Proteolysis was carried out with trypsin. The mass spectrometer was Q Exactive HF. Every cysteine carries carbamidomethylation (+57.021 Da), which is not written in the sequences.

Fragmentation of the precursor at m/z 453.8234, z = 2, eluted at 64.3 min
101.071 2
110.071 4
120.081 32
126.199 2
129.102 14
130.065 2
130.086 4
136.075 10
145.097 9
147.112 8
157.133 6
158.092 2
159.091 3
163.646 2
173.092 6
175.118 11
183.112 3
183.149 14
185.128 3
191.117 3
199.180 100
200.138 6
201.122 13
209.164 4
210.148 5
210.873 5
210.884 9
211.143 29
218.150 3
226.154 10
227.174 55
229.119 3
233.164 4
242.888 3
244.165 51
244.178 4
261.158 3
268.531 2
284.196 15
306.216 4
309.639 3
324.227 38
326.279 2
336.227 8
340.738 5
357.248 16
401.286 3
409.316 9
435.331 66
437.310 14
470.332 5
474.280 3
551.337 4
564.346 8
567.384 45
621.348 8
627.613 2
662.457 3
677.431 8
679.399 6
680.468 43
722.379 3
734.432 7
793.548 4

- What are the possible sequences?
  LILPILPK
Confidence: 0.99
Runners-up: -

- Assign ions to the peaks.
  147.112: y1
244.165: y2
357.248: y3
470.332: y4
567.384: y5
284.196: y5^2
680.468: y6
340.738: y6^2
793.548: y7
227.174: b2
437.310: b4
129.102: y1-H2O
130.086: y1-NH3
226.154: y2-H2O
209.164: b2-H2O
199.180: a2
409.316: a4
183.149: int. LP-CO
211.143: int. LP
324.227: int. ILP

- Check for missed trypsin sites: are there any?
  The peptide contains none.

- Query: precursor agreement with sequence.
  By calculation the m/z is 453.8230, which means an error of +1.0 ppm.